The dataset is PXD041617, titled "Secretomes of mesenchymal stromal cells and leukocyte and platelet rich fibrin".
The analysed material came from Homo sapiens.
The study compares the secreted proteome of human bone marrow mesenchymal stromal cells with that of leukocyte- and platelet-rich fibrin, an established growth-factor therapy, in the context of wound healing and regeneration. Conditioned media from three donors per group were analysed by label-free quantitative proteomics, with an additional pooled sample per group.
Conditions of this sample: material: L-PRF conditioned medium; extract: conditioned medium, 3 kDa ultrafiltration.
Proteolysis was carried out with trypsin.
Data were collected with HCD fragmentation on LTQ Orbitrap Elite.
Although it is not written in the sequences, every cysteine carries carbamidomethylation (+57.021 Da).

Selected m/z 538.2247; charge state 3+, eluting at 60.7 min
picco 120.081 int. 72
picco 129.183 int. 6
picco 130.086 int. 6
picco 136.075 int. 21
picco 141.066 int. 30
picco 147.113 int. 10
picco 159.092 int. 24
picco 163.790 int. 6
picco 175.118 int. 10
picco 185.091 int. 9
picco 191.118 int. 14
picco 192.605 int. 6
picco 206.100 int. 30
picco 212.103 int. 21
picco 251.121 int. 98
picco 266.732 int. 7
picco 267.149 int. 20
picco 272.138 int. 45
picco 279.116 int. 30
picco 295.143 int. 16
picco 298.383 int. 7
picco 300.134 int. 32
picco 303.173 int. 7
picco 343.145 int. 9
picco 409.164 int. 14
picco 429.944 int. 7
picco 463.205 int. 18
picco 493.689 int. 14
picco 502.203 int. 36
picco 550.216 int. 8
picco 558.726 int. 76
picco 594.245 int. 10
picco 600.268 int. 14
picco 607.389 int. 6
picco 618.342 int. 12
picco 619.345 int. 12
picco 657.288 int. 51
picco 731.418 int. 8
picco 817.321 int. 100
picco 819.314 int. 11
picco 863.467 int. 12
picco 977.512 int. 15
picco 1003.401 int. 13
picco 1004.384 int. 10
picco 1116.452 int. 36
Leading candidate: MFFAP[+15.9949]WCGHCQR (very strong, 98%)
Chemical formula: C71H97N21O17S3 | Error: -0.7 ppm | Explained intensity: 74% | From protein: Thioredoxin domain-containing protein 5 (TXNDC5, Q8NBS9) | Protein positions: 83-94 | Observed mass: 1611.652 Da | Cleavage: one end was not made by the enzyme | Residues the ladder does not order: M1-F2
Ion assignments:
immonium F: 120.081
immonium W: 159.092
y1: 175.118
internal-AP[+15.9949]: 185.091
a2: 251.121
internal-FF-28: 267.149
internal-P[+15.9949]W-28: 272.138
b2: 279.116
internal-FF: 295.143
internal-P[+15.9949]W: 300.134
y2: 303.173
y6(2+): 409.164
y3: 463.205
y7-17(2+): 493.689
y7(2+): 502.203
y8-17(2+): 550.216
y8(2+): 558.726
y9(2+): 594.245
y4: 600.268
y5: 657.288
y6: 817.321
y7: 1003.401
y8: 1116.452